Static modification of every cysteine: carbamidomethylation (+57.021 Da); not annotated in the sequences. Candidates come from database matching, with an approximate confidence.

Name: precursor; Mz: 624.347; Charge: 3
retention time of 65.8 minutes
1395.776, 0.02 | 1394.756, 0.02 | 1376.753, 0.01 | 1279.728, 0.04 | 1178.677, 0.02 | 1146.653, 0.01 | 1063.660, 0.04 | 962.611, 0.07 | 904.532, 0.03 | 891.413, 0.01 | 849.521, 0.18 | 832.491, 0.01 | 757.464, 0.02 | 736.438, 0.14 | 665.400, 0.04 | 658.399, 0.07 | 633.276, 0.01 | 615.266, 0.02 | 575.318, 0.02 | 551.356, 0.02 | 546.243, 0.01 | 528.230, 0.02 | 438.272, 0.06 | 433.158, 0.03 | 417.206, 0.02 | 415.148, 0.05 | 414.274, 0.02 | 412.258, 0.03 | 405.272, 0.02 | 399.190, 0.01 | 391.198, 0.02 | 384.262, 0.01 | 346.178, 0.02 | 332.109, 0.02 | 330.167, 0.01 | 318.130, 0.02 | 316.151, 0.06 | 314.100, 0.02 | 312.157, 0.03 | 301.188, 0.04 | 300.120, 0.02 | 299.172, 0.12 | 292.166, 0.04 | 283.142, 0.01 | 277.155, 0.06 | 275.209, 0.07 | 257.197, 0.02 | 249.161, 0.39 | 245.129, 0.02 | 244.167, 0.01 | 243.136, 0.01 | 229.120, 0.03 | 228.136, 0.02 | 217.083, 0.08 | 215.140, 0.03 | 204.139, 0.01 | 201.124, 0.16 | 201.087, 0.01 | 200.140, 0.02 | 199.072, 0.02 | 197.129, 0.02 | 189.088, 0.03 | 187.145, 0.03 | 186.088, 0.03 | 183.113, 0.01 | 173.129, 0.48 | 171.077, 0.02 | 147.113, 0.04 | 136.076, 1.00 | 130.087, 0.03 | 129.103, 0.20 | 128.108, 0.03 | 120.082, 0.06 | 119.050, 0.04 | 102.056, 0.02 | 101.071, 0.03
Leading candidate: YLSLDTDTIIANLYKK (high)
Elemental formula: C86H139N19O27; Calculated monoisotopic mass: 1870.0088 Da; Cleavages seen: 13 of 15; Order not fixed by the main ion series: Y1-L2, S3-L4
Fragment matches:
129.10,y1-H2O
130.09,y1-NH3
136.08,Imm-Y
147.11,y1
173.13,int LS-CO
183.11,int LS-H2O
186.09,int AN
187.15,int TI-CO
189.09,int DT-CO
197.13,int TI-H2O
199.07,int DT-H2O
200.14,int NL-CO
201.12,int LS
215.14,int TI
217.08,int DT
228.14,int NL
229.12,int LD
249.16,a2
257.20,y2-H2O
275.21,y2
277.16,b2
292.17,int YK
299.17,int IAN
300.12,int TDT-H2O
312.16,int LDT-H2O
314.10,int DTD-H2O
316.15,int SLD
318.13,int TDT
330.17,int LDT
332.11,int DTD
346.18,b3-H2O
391.20,int NLY
412.26,int IIAN
433.16,int DTDT
438.27,y3
551.36,y4
665.40,y5
736.44,y6
832.49,y7-NH3
849.52,y7
891.41,b8-H2O
962.61,y8
1063.66,y9
1178.68,y10
1279.73,y11
1376.75,y12-H2O
1394.76,y12

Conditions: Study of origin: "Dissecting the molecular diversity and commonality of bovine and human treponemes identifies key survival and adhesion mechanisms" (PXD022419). Recorded for this sample: material: cell pellet. Enzymatic digestion was performed using trypsin. The experiment used Q Exactive as its mass spectrometer.